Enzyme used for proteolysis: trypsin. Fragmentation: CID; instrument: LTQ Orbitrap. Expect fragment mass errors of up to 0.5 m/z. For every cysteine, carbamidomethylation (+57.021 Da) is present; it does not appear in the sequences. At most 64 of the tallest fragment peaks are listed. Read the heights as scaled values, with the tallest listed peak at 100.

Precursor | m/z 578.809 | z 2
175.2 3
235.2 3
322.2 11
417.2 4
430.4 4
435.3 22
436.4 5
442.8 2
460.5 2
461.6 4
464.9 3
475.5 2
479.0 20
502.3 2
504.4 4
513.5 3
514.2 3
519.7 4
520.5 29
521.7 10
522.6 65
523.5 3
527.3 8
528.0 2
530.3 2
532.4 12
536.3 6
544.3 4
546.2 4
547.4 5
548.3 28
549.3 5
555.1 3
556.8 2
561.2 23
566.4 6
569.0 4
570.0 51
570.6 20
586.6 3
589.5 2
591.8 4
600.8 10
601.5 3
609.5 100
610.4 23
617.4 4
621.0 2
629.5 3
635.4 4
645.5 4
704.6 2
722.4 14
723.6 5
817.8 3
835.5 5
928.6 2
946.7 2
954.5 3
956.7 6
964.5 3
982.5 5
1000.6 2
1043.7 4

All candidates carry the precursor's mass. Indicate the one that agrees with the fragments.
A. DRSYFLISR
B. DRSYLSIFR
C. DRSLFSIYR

B, i.e. DRSYLSIFR. How many b and y ions match? 6 for A, 10 for B and 4 for C.

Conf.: 0.95
Peak assignments: {"y1+": 175.2, "y2+": 322.2, "y3+": 435.3, "y4+": 522.6, "b6+": 722.4, "b7+": 835.5, "b8+": 982.5, "b6-H2O+": 704.6, "b8-H2O+": 964.5, "prec-H2O++": 570.0, "y3+ iso1": 436.4, "y4+ iso1": 523.5, "b6+ iso1": 723.6}